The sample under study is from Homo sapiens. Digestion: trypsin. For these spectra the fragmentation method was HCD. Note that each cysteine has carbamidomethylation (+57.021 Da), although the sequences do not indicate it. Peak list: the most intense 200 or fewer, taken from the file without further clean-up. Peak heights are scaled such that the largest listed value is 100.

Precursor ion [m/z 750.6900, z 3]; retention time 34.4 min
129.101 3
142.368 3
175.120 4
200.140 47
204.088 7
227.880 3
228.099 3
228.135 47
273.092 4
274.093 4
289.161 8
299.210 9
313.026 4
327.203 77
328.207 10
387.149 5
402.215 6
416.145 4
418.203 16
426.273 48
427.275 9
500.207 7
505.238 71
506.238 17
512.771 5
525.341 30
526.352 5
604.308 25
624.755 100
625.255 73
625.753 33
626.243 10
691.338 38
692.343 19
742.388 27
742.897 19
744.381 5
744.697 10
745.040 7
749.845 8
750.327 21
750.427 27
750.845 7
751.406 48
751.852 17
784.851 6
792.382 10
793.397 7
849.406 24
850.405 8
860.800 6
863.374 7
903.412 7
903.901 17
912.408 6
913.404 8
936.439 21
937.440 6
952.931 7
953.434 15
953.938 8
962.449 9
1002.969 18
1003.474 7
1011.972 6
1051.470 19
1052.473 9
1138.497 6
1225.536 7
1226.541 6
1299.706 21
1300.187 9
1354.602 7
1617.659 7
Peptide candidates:
  NLVVVN[Deamidated]QQESSDSGTSVSENR 30%
  NLVVVNQQ[Deamidated]ESSDSGTSVSENR 25%
  NLVVVNQ[Deamidated]QESSDSGTSVSENR 25%
  NLVVVNQQESSDSGTSVSENR isolated at M+1 15%
Identified fragments, taking the likeliest candidate:
mz,ion
175.120,y1
289.161,y2
418.203,y3
505.238,y4
604.308,y5
691.338,y6
792.382,y7
849.406,y8
936.439,y9
1051.470,y10
1138.497,y11
1225.536,y12
863.374,y16++
1011.972,y19++
228.135,b2
327.203,b3
426.273,b4
525.341,b5
903.901,y17-H2O++
953.434,y18-H2O++
1002.969,y19-H2O++
200.140,a2
299.210,a3
744.697,prec-H2O+++
328.207,b3 13C
427.275,b4 13C
506.238,y4 13C
692.343,y6 13C
850.405,y8 13C
937.440,y9 13C
953.938,y18-H2O++ 13C
1003.474,y19-H2O++ 13C
1052.473,y10 13C
1226.541,y12 13C